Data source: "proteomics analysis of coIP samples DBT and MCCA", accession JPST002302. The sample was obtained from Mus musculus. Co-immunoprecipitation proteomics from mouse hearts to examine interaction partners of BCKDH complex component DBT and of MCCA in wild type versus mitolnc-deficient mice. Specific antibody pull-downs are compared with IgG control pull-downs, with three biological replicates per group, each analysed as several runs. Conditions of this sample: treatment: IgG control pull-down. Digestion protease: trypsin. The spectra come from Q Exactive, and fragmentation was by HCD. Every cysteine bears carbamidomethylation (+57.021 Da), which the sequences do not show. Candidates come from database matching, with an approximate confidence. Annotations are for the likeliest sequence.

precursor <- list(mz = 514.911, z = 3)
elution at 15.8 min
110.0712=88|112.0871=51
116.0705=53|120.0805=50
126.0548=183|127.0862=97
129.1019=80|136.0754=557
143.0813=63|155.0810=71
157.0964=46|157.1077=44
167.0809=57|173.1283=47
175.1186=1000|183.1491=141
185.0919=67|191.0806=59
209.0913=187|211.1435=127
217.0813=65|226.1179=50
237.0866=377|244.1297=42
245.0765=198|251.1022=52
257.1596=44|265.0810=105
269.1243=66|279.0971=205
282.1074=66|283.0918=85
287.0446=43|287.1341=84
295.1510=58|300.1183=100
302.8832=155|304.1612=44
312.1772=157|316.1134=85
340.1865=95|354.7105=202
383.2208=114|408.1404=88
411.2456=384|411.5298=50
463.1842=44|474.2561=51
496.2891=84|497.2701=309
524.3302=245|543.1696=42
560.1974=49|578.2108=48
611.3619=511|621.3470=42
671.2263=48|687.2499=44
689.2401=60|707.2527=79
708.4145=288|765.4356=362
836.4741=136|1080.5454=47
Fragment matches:
m/z 175.12: y1
m/z 136.08: imm(Y)
m/z 611.36: y5
m/z 411.25: y3
m/z 765.44: y7
m/z 708.41: y6
m/z 524.33: y4
m/z 279.10: internal-YD
m/z 354.71: y6++
m/z 245.08: internal-DE
m/z 312.18: y2
m/z 836.47: y8
m/z 383.22: y7++
m/z 300.12: b2
m/z 127.09: internal-GP-CO
m/z 408.14: internal-EYD
m/z 110.07: imm(H)
m/z 283.09: b2-NH3
m/z 316.11: internal-DEA
m/z 707.25: b5
m/z 155.08: internal-GP
m/z 185.09: internal-PS
m/z 282.11: b2-H2O
m/z 217.08: internal-DE-CO
m/z 143.08: a1
m/z 689.24: b5-H2O
m/z 295.15: y2-NH3
m/z 167.08: internal-PS-H2O
m/z 251.10: internal-YD-CO
m/z 474.26: y9-H2O++
m/z 112.09: imm(R-NH3)
m/z 226.12: internal-AGP
m/z 560.20: b4-H2O
m/z 578.21: b4
m/z 1080.55: y10
m/z 157.10: internal-PS-CO
m/z 157.11: y1-H2O
m/z 463.18: b3
Candidate: [+42.0106]-QEYDEAGPSIVHR 0.85
Formula: C66H99N19O24
Theoretical neutral mass: 1541.7110 Da
Matched intensity: 70%
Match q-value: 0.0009
Neutral mass: 1541.711 Da
Residues the ladder does not order: Q1-E2